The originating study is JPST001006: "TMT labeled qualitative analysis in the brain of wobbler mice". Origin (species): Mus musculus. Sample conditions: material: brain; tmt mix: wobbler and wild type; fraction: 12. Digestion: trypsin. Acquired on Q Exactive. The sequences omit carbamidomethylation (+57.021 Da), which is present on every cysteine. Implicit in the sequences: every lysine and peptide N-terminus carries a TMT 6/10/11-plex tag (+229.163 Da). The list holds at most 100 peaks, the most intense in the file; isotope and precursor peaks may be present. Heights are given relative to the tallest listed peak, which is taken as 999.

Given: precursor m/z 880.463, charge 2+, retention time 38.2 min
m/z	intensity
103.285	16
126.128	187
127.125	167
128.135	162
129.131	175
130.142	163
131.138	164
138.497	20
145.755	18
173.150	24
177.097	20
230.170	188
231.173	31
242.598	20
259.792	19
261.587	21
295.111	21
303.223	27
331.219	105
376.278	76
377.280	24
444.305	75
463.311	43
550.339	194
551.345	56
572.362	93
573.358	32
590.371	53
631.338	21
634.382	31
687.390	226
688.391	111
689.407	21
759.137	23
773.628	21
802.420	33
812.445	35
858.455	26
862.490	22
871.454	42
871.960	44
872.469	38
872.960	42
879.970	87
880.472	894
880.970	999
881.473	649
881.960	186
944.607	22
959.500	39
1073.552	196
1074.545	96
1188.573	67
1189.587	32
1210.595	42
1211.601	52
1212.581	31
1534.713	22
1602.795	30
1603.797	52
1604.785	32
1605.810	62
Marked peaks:
376.278 y1 +K
463.311 y2 +S
550.339 y3 +S
812.445 y5 +FD
959.500 y6 +F
1073.552 y7 +N
1188.573 y8 +N[+0.9840]
331.219 b1 +T
444.305 b2 +I
572.362 b3 +Q
687.390 b4 +N[+0.9840]
1210.595 b8
303.223 a1
871.454 p-H2O++
880.472 p++
230.170 tag ion
126.128 reporter
127.125 reporter
128.135 reporter
129.131 reporter
130.142 reporter
131.138 reporter
231.173 tag ion iso1
377.280 y1 iso1
551.345 y3 iso1
688.391 b4 iso1
871.960 p-H2O++ iso1
872.469 p-H2O++ iso2
880.970 p++ iso1
881.473 p++ iso2
1189.587 y8 iso1
1211.601 b8 iso1
Candidates, best first: {"TIQN[+0.9840]NFFDSSK": "near certain"}
Molecular formula: C73[13C]8H124N16[15N]2O25
Protein's organism: Mus musculus